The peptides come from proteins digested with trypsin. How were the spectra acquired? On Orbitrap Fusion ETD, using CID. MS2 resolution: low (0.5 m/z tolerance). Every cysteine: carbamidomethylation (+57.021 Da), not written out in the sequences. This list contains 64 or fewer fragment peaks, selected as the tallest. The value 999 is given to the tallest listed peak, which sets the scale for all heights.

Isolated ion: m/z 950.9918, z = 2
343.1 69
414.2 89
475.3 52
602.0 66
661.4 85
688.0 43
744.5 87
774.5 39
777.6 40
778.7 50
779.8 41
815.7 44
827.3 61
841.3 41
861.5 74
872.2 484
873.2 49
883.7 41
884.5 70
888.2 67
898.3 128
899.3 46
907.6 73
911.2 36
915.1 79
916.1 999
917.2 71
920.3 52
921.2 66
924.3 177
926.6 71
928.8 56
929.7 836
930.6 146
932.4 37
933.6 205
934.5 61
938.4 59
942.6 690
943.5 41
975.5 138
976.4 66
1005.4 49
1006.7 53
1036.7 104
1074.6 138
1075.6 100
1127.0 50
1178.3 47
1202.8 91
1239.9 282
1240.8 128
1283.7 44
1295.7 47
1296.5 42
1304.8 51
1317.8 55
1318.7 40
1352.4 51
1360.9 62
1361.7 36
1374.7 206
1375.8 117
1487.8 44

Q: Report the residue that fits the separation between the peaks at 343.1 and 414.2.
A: The residue matching the gap of 71.1 is alanine (A), residue mass 71.0.

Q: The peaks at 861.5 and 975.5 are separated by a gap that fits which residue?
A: It works out to 114.0, which fits asparagine (N) (residue mass 114.0).

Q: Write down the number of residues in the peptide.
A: 18 amino acid residues.

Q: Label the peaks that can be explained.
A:
475.3 y4
661.4 y6
774.5 y7
861.5 y8
975.5 y9
1074.6 y10
1202.8 y11
602.0 y11++
1317.8 y12
1374.7 y13
688.0 y13++
1487.8 y14
744.5 y14++
815.7 y16++
872.2 y17++
343.1 b3
414.2 b4
926.6 b9
976.4 y9 13C
1075.6 y10 13C
1318.7 y12 13C
1375.8 y13 13C

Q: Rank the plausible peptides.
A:
* [Carbamyl]-DLAALGDKVNSLGETAQR, strong

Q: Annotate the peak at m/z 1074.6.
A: The peak at m/z 1074.6 is y10: the last 10 residues (VNSLGETAQR), charge 1+.

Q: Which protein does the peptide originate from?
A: Spectrin alpha chain, non-erythrocytic 1 (Sptan1, P16546), residues 1281 to 1298.

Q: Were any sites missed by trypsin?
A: Missed sites: 1, after K8.